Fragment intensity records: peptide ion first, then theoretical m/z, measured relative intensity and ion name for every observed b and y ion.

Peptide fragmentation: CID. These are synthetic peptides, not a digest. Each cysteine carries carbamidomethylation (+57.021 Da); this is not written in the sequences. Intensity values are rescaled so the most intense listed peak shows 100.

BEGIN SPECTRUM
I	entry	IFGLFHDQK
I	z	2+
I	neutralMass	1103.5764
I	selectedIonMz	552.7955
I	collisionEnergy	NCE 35
m/z 261.160; h 17; annotation b2,
m/z 275.171; h 25; annotation y2,
m/z 318.181; h 25; annotation b3,
m/z 337.666; h 2; annotation y5^2,
m/z 390.198; h 10; annotation y3,
m/z 394.208; h 3; annotation y6^2,
m/z 415.713; h 1; annotation b7^2,
m/z 422.719; h 42; annotation y7^2,
m/z 431.265; h 5; annotation b4,
m/z 479.743; h 2; annotation b8^2,
m/z 496.253; h 70; annotation y8^2,
m/z 527.257; h 20; annotation y4,
m/z 578.334; h 4; annotation b5,
m/z 674.326; h 45; annotation y5,
m/z 715.393; h 12; annotation b6,
m/z 787.410; h 9; annotation y6,
m/z 830.420; h 88; annotation b7,
m/z 844.431; h 100; annotation y7,
m/z 958.478; h 10; annotation b8,
m/z 991.500; h 9; annotation y8
END SPECTRUM

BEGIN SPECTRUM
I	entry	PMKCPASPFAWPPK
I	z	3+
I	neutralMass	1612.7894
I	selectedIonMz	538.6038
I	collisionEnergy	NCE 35
m/z 171.113; h 4; annotation y3^2,
m/z 179.101; h 8; annotation b3^2,
m/z 229.101; h 6; annotation b2,
m/z 244.166; h 4; annotation y2,
m/z 259.117; h 4; annotation b4^2,
m/z 307.643; h 6; annotation b5^2,
m/z 341.218; h 26; annotation y3,
m/z 343.162; h 14; annotation b6^2,
m/z 357.195; h 4; annotation b3,
m/z 373.205; h 9; annotation y6^2,
m/z 386.678; h 30; annotation b7^2,
m/z 421.732; h 100; annotation y7^2,
m/z 435.204; h 10; annotation b8^2,
m/z 465.248; h 27; annotation y8^2,
m/z 500.766; h 19; annotation y9^2,
m/z 508.738; h 23; annotation b9^2,
m/z 517.226; h 60; annotation b4,
m/z 527.298; h 57; annotation y4,
m/z 544.257; h 4; annotation b10^2,
m/z 549.293; h 8; annotation y10^2,
m/z 598.335; h 18; annotation y5,
m/z 614.279; h 14; annotation b5,
m/z 629.308; h 25; annotation y11^2,
m/z 637.296; h 18; annotation b11^2,
m/z 685.316; h 25; annotation b6,
m/z 693.355; h 30; annotation y12^2,
m/z 734.349; h 13; annotation b13^2,
m/z 745.403; h 12; annotation y6,
m/z 758.876; h 13; annotation y13^2,
m/z 772.348; h 34; annotation b7,
m/z 842.456; h 42; annotation y7,
m/z 929.488; h 16; annotation y8,
m/z 1257.609; h 1; annotation y11
END SPECTRUM

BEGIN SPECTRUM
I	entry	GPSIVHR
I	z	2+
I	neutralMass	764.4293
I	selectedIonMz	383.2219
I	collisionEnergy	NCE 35
m/z 155.081; h 14; annotation b2,
m/z 175.119; h 24; annotation y1,
m/z 242.114; h 18; annotation b3,
m/z 262.669; h 4; annotation y4^2,
m/z 296.166; h 2; annotation b6^2,
m/z 306.185; h 17; annotation y5^2,
m/z 312.178; h 41; annotation y2,
m/z 355.198; h 36; annotation b4,
m/z 411.246; h 100; annotation y3,
m/z 454.266; h 5; annotation b5,
m/z 524.330; h 52; annotation y4,
m/z 591.325; h 16; annotation b6,
m/z 611.362; h 58; annotation y5
END SPECTRUM

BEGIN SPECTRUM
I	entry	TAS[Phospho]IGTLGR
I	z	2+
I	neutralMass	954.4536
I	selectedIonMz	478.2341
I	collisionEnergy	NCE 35
m/z 173.092; h 27; annotation b2,
m/z 175.119; h 10; annotation y1,
m/z 223.640; h 2; annotation y4^2,
m/z 232.140; h 13; annotation y2,
m/z 252.150; h 1; annotation y5^2,
m/z 340.090; h 12; annotation b3,
m/z 345.224; h 16; annotation y3,
m/z 392.192; h 7; annotation y7^2,
m/z 427.710; h 5; annotation y8^2,
m/z 446.272; h 32; annotation y4,
m/z 453.174; h 6; annotation b4,
m/z 503.294; h 100; annotation y5,
m/z 510.196; h 7; annotation b5,
m/z 611.244; h 3; annotation b6,
m/z 616.378; h 19; annotation y6,
m/z 724.328; h 1; annotation b7,
m/z 781.349; h 3; annotation b8,
m/z 783.376; h 50; annotation y7,
m/z 854.413; h 1; annotation y8
END SPECTRUM

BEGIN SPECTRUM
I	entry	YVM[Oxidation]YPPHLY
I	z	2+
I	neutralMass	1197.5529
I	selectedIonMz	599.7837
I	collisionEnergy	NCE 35
m/z 182.081; h 7; annotation y1,
m/z 263.139; h 2; annotation b2,
m/z 295.165; h 9; annotation y2,
m/z 410.174; h 8; annotation b3,
m/z 452.705; h 73; annotation b7^2,
m/z 468.718; h 13; annotation y7^2,
m/z 509.247; h 100; annotation b8^2,
m/z 518.252; h 5; annotation y8^2,
m/z 529.277; h 1; annotation y4,
m/z 573.238; h 5; annotation b4,
m/z 626.330; h 17; annotation y5,
m/z 789.393; h 8; annotation y6,
m/z 904.402; h 41; annotation b7,
m/z 936.428; h 9; annotation y7,
m/z 1017.486; h 28; annotation b8
END SPECTRUM

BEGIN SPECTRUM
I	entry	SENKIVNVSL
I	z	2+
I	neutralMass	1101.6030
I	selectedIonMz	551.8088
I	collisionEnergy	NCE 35
m/z 217.082; h 7; annotation b2,
m/z 219.134; h 54; annotation y2,
m/z 318.202; h 11; annotation y3,
m/z 331.125; h 2; annotation b3,
m/z 393.211; h 6; annotation b7^2,
m/z 432.245; h 46; annotation y4,
m/z 442.745; h 28; annotation b8^2,
m/z 443.771; h 10; annotation y8^2,
m/z 459.220; h 13; annotation b4,
m/z 486.261; h 81; annotation b9^2,
m/z 508.293; h 2; annotation y9^2,
m/z 531.314; h 18; annotation y5,
m/z 572.304; h 19; annotation b5,
m/z 644.398; h 7; annotation y6,
m/z 671.372; h 97; annotation b6,
m/z 772.493; h 3; annotation y7,
m/z 785.415; h 25; annotation b7,
m/z 884.484; h 100; annotation b8,
m/z 886.536; h 19; annotation y8,
m/z 971.516; h 11; annotation b9
END SPECTRUM

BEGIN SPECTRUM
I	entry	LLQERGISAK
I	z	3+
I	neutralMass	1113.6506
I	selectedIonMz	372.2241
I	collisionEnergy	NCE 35
m/z 227.175; h 9; annotation b2,
m/z 355.234; h 1; annotation b3,
m/z 380.719; h 5; annotation y7^2,
m/z 444.749; h 100; annotation y8^2,
m/z 484.277; h 1; annotation b4,
m/z 501.291; h 30; annotation y9^2
END SPECTRUM

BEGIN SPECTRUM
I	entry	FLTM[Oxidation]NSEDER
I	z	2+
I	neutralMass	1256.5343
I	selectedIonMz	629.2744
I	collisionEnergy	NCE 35
m/z 261.160; h 13; annotation b2,
m/z 304.162; h 39; annotation y2,
m/z 362.207; h 8; annotation b3,
m/z 419.188; h 9; annotation y3,
m/z 448.674; h 1; annotation y7^2,
m/z 499.198; h 100; annotation y8^2,
m/z 509.243; h 5; annotation b4,
m/z 548.231; h 10; annotation y4,
m/z 555.740; h 12; annotation y9^2,
m/z 635.263; h 5; annotation y5,
m/z 710.318; h 3; annotation b6,
m/z 749.306; h 30; annotation y6,
m/z 839.360; h 3; annotation b7,
m/z 896.341; h 22; annotation y7,
m/z 954.387; h 29; annotation b8,
m/z 997.389; h 69; annotation y8,
m/z 1083.430; h 3; annotation b9
END SPECTRUM

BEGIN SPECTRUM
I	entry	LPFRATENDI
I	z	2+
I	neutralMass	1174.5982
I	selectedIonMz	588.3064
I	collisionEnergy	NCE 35
m/z 211.144; h 2; annotation b2,
m/z 247.129; h 4; annotation y2,
m/z 343.703; h 4; annotation b6^2,
m/z 358.213; h 3; annotation b3,
m/z 361.172; h 6; annotation y3,
m/z 408.224; h 5; annotation b7^2,
m/z 409.704; h 3; annotation y7^2,
m/z 465.246; h 11; annotation b8^2,
m/z 483.238; h 4; annotation y8^2,
m/z 490.214; h 3; annotation y4,
m/z 514.314; h 11; annotation b4,
m/z 522.759; h 100; annotation b9^2,
m/z 531.764; h 38; annotation y9^2,
m/z 662.299; h 3; annotation y6,
m/z 686.398; h 8; annotation b6,
m/z 815.441; h 15; annotation b7,
m/z 818.400; h 3; annotation y7,
m/z 929.484; h 10; annotation b8,
m/z 965.469; h 5; annotation y8,
m/z 1044.511; h 12; annotation b9,
m/z 1062.521; h 3; annotation y9
END SPECTRUM

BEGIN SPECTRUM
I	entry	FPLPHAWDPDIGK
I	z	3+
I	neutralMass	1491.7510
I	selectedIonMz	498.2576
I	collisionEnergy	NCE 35
m/z 204.134; h 3; annotation y2,
m/z 245.128; h 10; annotation b2,
m/z 265.153; h 4; annotation y5^2,
m/z 296.666; h 13; annotation b5^2,
m/z 317.218; h 35; annotation y3,
m/z 332.184; h 10; annotation b6^2,
m/z 358.213; h 4; annotation b3,
m/z 415.706; h 3; annotation y7^2,
m/z 425.224; h 7; annotation b7^2,
m/z 432.245; h 1; annotation y4,
m/z 451.224; h 11; annotation y8^2,
m/z 455.265; h 2; annotation b4,
m/z 482.737; h 47; annotation b8^2,
m/z 519.754; h 29; annotation y9^2,
m/z 529.298; h 62; annotation y5,
m/z 568.280; h 40; annotation y10^2,
m/z 588.777; h 32; annotation b10^2,
m/z 592.324; h 16; annotation b5,
m/z 624.822; h 82; annotation y11^2,
m/z 644.325; h 19; annotation y6,
m/z 645.319; h 7; annotation b11^2,
m/z 663.361; h 4; annotation b6,
m/z 673.830; h 100; annotation b12^2,
m/z 830.404; h 13; annotation y7,
m/z 849.441; h 2; annotation b7,
m/z 901.441; h 10; annotation y8,
m/z 964.468; h 5; annotation b8,
m/z 1135.553; h 2; annotation y10
END SPECTRUM

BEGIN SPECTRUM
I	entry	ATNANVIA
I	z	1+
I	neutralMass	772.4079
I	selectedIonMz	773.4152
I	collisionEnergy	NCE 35
m/z 358.172; h 1; annotation b4,
m/z 416.250; h 1; annotation y4,
m/z 472.215; h 6; annotation b5,
m/z 571.283; h 100; annotation b6,
m/z 601.330; h 3; annotation y6,
m/z 684.367; h 67; annotation b7
END SPECTRUM